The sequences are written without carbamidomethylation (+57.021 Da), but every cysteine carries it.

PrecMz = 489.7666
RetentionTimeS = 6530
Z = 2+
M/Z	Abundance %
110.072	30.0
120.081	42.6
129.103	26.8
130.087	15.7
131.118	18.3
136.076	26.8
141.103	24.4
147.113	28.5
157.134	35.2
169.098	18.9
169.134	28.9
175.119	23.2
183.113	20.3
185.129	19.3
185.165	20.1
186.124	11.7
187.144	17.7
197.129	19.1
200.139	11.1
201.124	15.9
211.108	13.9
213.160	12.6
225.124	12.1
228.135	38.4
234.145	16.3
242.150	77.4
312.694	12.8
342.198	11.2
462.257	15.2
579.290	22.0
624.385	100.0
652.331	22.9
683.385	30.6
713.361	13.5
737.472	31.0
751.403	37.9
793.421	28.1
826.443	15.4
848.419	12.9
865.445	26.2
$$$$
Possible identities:
1) LNVW(kyn)DLSK [0.90]
Modified residues: oxidation to kynurenine on W4; Calculated monoisotopic mass: 977.5182 Da; Precursor mass error: +0.5 ppm; Intensity explained: 26%; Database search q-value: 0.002; Neutral mass: 977.519 Da; Order not fixed by the main ion series: D5-L6
Interpreted peaks:
y1	147.113
y2	234.145
y4	462.257
y5	652.331
y6	751.403
y7	865.445
b2	228.135
y1-H2O	129.103
y1-NH3	130.087
y7-NH3	848.419
b2-NH3	211.108
a2	200.139

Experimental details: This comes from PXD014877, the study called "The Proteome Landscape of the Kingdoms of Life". Enzyme: trypsin. Instrument: Q Exactive (fragmentation by HCD).